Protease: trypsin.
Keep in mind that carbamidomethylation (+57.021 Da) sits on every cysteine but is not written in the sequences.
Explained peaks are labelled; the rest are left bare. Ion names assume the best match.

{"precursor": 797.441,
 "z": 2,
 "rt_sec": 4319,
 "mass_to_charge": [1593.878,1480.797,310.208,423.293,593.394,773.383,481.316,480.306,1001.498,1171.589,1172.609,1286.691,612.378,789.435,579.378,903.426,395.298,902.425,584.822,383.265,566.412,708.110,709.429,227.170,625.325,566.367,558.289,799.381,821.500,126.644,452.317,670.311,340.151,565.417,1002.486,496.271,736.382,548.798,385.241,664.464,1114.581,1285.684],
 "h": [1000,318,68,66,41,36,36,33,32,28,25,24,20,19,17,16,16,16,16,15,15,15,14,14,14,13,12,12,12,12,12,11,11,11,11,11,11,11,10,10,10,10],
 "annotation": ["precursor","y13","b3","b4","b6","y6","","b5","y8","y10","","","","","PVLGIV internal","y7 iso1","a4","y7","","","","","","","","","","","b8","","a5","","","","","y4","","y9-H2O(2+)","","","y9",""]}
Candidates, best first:
1) IPVLGIVENYSYVK, 99%
Calculated monoisotopic mass: 1592.8814 Da
Explained intensity: 83%
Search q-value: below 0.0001
Observed mass: 1592.867 Da